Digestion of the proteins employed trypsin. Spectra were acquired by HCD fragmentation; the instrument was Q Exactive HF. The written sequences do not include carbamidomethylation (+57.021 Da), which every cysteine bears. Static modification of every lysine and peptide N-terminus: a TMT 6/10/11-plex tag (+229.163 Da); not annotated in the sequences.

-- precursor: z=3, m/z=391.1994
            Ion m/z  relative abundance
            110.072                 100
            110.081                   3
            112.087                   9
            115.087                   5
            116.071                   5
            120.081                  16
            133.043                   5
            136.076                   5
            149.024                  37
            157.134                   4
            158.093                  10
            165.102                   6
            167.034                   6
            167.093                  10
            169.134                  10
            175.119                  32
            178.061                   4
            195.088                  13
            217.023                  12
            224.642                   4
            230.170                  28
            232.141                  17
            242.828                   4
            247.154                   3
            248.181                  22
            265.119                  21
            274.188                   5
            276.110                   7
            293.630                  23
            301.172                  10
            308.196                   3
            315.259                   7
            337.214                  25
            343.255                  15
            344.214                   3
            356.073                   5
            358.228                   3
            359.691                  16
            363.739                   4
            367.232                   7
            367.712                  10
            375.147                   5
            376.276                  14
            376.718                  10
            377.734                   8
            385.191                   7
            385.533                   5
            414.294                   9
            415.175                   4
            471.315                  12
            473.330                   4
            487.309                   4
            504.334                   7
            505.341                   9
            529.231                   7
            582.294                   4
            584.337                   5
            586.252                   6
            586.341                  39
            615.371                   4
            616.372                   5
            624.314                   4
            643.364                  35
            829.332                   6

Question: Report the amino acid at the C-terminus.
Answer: That is arginine (R).

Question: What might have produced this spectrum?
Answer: IAGDGHCGR
Chance of being right: 99%

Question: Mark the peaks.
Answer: y1+ at 175.119, y2+ at 232.141, y4+ at 529.231, y4++ at 265.119, y5+ at 586.252, y5++ at 293.630, y8+ at 829.332, y8++ at 415.175, b1+ at 343.255, b2+ at 414.294, b3+ at 471.315, b4+ at 586.341, b5+ at 643.364, y1-NH3+ at 158.093, y3-NH3+ at 375.147, a1+ at 315.259, a5+ at 615.371, int GH-CO at 167.093, int GH at 195.088, imm. H at 110.072, imm. R-NH3 at 112.087, imm. C(cam) at 133.043, cleaved tag at 230.170

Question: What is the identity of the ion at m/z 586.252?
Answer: Identity of m/z 586.252: y5+ - the last 5 residues (GHCGR), charge 1+.